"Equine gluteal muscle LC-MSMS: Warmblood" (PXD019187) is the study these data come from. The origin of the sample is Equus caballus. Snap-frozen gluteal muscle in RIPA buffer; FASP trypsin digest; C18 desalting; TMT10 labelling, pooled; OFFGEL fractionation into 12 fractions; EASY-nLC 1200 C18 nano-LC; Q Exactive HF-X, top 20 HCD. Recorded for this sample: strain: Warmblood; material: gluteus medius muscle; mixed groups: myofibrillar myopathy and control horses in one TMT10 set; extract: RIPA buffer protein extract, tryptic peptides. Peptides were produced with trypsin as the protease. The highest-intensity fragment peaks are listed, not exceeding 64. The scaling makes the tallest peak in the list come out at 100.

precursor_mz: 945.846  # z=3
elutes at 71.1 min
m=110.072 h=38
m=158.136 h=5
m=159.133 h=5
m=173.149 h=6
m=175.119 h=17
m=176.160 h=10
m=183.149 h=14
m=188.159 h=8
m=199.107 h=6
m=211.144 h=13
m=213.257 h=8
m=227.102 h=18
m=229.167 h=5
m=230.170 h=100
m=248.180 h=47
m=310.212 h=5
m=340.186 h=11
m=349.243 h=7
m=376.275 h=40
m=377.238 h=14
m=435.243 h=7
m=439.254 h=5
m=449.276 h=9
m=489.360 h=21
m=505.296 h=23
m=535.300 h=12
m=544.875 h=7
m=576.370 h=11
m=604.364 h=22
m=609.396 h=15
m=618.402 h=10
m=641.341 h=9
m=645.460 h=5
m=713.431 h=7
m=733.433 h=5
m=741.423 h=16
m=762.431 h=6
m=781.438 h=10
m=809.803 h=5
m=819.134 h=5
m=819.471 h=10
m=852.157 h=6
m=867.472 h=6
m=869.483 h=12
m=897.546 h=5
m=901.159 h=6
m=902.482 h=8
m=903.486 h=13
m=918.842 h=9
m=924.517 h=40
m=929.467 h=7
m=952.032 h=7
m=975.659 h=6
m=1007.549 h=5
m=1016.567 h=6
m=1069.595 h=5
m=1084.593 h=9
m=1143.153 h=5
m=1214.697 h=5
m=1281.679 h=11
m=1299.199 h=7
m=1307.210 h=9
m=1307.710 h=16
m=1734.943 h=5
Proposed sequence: (tmt)-FQVHQMLNEM(ox)DELK(tmt)ELK(tmt) (uncertain, 50%); (tmt)-FQVHQM(ox)LNEMDELK(tmt)ELK(tmt) (uncertain, 50%)
Too few site-determining ions to place the modification firmly.
Taxon: Equus caballus
Annotated peaks (best match): 110.072 Imm-H, 230.170 tag ion, 349.243 a1, 376.275 y1, 377.238 b1, 435.243 b5²⁺, 489.360 y2, 505.296 b2, 544.875 y5²⁺, 576.370 a3, 604.364 b3, 609.396 y6²⁺, 618.402 y3, 713.431 a4, 741.423 b4, 869.483 b5, 924.517 precursor-CH4SO³⁺, 975.659 y4